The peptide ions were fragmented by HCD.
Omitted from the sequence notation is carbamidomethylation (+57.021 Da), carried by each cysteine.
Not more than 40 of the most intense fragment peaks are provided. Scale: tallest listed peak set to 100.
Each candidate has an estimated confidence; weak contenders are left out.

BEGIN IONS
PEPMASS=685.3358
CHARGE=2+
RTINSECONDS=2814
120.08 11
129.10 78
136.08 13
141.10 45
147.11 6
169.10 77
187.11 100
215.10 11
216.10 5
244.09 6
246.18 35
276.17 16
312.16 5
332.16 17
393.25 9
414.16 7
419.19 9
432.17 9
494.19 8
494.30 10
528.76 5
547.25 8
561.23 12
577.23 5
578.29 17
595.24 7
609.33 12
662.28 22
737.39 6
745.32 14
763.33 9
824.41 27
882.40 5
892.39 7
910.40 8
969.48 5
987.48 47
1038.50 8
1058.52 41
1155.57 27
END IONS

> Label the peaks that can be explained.
immonium F at 120.08 | immonium Y at 136.08 | internal PA-CO at 141.10 | internal PA at 169.10 | a(2) at 187.11 | b(2) at 215.10 | internal SQ at 216.10 | internal QD at 244.09 | y(2) at 246.18 | internal FK at 276.17 | b(3) at 312.16 | internal PAY at 332.16 | y(3) at 393.25 | internal PAYS at 419.19 | internal SQDT at 432.17 | internal YSQD at 494.19 | y(4) at 494.30 | internal PAYSQ at 547.25 | y(10)++ at 578.29 | y(5) at 609.33 | internal PAYSQD at 662.28 | y(6) at 737.39 | y(7) at 824.41 | y(8)-H2O at 969.48 | y(8) at 987.48 | y(9) at 1058.52 | y(10) at 1155.57

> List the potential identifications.
DVPAYSQDTFKV
Chance of being right: 99%

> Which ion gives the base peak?
The ion a(2) gives the peak at m/z 187.11; it corresponds to the first 2 residues (DV), charge 1+, minus CO.